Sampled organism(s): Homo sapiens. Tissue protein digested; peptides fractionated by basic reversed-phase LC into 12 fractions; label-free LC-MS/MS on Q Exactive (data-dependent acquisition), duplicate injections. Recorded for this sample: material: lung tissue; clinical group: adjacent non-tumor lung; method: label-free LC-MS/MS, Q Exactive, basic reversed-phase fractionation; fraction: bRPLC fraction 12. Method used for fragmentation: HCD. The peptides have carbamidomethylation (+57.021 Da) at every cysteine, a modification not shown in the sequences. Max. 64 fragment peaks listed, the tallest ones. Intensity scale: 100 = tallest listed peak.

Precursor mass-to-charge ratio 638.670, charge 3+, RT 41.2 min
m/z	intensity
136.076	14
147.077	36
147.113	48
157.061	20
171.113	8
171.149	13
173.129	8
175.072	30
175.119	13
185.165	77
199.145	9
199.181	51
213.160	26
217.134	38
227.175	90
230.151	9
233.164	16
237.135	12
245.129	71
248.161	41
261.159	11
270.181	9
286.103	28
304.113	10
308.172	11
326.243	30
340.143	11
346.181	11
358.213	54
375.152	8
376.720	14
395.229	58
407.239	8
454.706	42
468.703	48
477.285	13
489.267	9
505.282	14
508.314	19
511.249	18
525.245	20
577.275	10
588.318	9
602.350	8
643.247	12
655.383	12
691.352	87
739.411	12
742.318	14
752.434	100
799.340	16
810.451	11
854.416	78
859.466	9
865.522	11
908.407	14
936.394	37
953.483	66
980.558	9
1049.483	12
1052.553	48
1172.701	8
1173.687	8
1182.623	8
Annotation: 147.113 is y1+, 248.161 is y2+, 395.229 is y3+, 508.314 is y4+, 655.383 is y5+, 752.434 is y6+, 376.720 is y6++, 865.522 is y7+, 175.072 is b2+, 304.113 is b3+, 375.152 is b4+, 643.247 is b6+, 742.318 is b7+, 799.340 is b8+, 936.394 is b9+, 468.703 is b9++, 1049.483 is b10+, 525.245 is b10++, 230.151 is y2-H2O+, 157.061 is b2-H2O+, 286.103 is b3-H2O+, 147.077 is a2+, 908.407 is a9+, 308.172 is int GHL, 340.143 is int AMH, 358.213 is int IPF, 407.239 is int VGHL, 505.282 is int PFIF
Best hit: SSEAMHVGHLIPFIFTK - 99%
Modifications: none; Monoisotopic mass: 1912.9869 Da; Intensity explained: 43%; Bonds covered: 14 of 16; Protein's organism: Homo sapiens; Neutral mass: 1912.988 Da; Order not shown by the fragments: M5-H6